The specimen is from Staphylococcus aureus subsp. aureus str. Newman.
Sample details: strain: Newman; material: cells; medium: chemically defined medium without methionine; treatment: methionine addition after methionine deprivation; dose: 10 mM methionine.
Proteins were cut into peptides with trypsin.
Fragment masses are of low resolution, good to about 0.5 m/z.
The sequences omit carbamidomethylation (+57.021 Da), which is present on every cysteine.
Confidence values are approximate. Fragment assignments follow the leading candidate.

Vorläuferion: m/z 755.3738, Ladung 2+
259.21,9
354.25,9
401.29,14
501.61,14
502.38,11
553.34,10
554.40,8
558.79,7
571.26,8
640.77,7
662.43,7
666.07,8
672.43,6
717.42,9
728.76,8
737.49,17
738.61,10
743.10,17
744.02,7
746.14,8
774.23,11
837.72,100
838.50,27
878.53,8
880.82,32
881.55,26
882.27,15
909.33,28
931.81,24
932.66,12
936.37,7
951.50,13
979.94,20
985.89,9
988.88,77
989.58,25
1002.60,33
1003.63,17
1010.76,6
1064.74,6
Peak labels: y6+ 662.43 | b8+ 717.42 | y8+ 880.82 | y9+ 951.50 | y10+ 1064.74
Interpretation: GFGALLASMYDAGAR[Label:13C(6)15N(4)]
Reliability: favoured, 65%
Neutral mass: 1508.733 Da